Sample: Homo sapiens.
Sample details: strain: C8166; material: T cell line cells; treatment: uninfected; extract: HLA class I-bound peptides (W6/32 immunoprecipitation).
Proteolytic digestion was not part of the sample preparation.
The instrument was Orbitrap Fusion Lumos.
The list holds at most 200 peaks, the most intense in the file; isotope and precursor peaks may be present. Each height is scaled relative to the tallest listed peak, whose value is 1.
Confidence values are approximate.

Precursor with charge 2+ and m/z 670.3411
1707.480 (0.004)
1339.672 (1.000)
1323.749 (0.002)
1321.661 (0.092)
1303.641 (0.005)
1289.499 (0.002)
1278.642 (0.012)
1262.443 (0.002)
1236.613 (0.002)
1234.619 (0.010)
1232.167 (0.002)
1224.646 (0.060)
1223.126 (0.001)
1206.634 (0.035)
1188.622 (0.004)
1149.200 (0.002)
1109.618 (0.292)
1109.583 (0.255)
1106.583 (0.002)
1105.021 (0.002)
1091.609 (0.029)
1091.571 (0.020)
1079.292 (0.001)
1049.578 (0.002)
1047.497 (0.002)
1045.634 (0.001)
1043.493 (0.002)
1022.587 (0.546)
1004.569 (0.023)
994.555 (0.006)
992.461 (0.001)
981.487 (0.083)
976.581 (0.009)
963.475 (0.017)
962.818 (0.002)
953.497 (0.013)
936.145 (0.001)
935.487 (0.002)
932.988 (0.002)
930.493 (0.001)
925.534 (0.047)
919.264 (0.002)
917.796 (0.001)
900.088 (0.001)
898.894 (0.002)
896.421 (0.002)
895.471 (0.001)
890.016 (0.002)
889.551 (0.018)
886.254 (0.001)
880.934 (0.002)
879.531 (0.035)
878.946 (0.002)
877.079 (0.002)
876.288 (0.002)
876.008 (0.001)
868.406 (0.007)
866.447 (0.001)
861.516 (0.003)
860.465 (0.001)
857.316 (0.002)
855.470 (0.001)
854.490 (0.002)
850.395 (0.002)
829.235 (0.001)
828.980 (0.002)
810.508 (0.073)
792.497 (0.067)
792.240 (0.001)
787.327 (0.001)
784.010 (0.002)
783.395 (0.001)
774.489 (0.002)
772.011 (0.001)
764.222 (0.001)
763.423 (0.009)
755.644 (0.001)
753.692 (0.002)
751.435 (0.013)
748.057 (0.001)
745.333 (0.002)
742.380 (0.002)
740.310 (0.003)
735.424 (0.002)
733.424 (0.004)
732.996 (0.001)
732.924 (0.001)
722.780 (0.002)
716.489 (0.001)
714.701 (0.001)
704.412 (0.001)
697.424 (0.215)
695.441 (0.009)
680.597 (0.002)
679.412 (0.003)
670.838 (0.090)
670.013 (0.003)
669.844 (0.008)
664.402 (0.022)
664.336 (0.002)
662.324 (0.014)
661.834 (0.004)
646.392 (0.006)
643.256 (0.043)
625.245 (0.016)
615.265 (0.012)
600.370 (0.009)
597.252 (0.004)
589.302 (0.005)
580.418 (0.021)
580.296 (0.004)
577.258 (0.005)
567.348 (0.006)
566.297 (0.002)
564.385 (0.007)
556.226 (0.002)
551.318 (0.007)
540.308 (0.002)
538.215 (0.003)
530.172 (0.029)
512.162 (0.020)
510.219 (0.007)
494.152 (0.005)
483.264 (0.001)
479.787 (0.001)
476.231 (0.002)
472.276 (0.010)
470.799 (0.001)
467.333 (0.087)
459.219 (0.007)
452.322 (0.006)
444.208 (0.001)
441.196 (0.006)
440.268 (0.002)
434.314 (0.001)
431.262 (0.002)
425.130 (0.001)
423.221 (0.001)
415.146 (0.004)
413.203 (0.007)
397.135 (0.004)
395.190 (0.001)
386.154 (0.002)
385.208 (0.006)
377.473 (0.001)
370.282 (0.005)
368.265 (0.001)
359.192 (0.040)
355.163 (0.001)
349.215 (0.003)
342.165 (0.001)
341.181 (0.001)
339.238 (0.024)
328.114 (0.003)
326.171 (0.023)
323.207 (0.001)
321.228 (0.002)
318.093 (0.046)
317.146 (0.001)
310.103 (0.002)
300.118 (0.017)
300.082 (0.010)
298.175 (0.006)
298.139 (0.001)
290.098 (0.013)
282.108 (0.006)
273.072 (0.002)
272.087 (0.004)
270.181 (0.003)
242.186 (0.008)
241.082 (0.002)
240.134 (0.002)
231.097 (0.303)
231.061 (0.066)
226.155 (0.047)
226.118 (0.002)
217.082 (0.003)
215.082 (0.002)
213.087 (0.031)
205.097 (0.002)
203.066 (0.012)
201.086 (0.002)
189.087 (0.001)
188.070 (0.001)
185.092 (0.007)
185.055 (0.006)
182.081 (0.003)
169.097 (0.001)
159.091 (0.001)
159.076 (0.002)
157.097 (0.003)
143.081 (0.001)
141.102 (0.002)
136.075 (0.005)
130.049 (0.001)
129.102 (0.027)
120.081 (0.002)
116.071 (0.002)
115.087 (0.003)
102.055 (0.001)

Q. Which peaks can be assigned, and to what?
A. 231.097 [y2 +PD], 359.192 [y3 +K], 472.276 [y4 +L], 600.370 [y5 +K], 697.424 [y6 +P], 349.215 [y6^2+], 810.508 [y7 +L], 925.534 [y8 +D], 1022.587 [y9 +P], 1109.618 [y10 +S], 1224.646 [y11 +D], 231.061 [b2 +DD], 318.093 [b3 +S], 415.146 [b4 +P], 530.172 [b5 +D], 643.256 [b6 +L], 740.310 [b7 +P], 868.406 [b8 +K], 981.487 [b9 +L], 1109.583 [b10 +K], 1206.634 [b11 +P], 213.087 [y2-H2O], 341.181 [y3-H2O], 342.165 [y3-NH3], 679.412 [y6-H2O], 792.497 [y7-H2O], 1004.569 [y9-H2O], 1091.609 [y10-H2O], 300.082 [b3-H2O], 397.135 [b4-H2O], 512.162 [b5-H2O], 625.245 [b6-H2O], 850.395 [b8-H2O], 963.475 [b9-H2O], 1091.571 [b10-H2O], 1188.622 [b11-H2O], 203.066 [a2], 290.098 [a3], 615.265 [a6], 953.497 [a9], 1339.672 [prec], 157.097 [internal SP-CO], 185.092 [internal SP], 226.155 [internal PK], 242.186 [internal KL], 282.108 [internal DSP-H2O], 300.118 [internal DSP], 326.171 [internal PDL], 339.238 [internal LPK], 370.282 [internal KLK], 413.203 [internal SPDL], 423.221 [internal PDLP], 452.322 [internal LPKL], 467.333 [internal PKLK], 551.318 [internal PDLPK], 564.385 [internal PKLKP], 664.402 [internal PDLPKL]

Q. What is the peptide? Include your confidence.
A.
* DDSPDLPKLKPD	99%

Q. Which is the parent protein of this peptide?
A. Albumin (ALB, P02769, Bos taurus), residues 131 to 142.